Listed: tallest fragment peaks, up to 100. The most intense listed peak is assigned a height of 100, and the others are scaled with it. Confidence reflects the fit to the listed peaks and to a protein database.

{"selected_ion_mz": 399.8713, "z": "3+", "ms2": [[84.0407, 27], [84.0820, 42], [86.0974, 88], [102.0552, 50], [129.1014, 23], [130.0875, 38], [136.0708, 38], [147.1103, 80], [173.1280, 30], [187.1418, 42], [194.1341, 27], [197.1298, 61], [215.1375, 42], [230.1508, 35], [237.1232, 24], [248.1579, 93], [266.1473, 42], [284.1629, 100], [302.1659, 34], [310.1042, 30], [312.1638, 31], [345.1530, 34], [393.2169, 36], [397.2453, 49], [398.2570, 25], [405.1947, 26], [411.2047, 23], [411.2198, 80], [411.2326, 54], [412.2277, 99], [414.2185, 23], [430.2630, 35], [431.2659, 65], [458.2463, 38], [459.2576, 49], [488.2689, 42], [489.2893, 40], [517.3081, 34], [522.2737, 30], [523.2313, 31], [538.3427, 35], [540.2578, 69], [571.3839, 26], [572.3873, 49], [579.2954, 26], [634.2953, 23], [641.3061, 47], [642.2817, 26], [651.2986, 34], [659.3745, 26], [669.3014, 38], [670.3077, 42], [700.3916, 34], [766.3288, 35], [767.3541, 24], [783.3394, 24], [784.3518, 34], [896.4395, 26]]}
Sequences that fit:
  LTSLNEEYTK (99%)
Modified residues: none
Monoisotopic mass: 1196.5925 Da
Precursor error: -0.3 ppm
Cleavages seen: 8 of 9
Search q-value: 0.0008
From protein: DNA mismatch repair protein Msh2 (MSH2, P43246)
Organism: Homo sapiens
Observed mass: 1196.592 Da
Annotation:
immonium L/I 86.0974
immonium E 102.0552
y1-H2O 129.1014
y1-NH3 130.0875
y1 147.1103
a2 187.1418
b2-H2O 197.1298
b2 215.1375
y2-H2O 230.1508
y2 248.1579
b3-H2O 284.1629
b3 302.1659
y3-H2O 393.2169
b4-H2O 397.2453
y3 411.2198
y4-NH3 523.2313
y4 540.2578
b6-NH3 641.3061
y5-H2O 651.2986
y5 669.3014
y6-NH3 766.3288
y6 783.3394
y7 896.4395

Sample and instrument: Sample: Homo sapiens. Sample details: material: induced pluripotent stem cells; strain: 32R1-P32. The digesting enzyme was trypsin. Note that the instrument was TripleTOF 5600.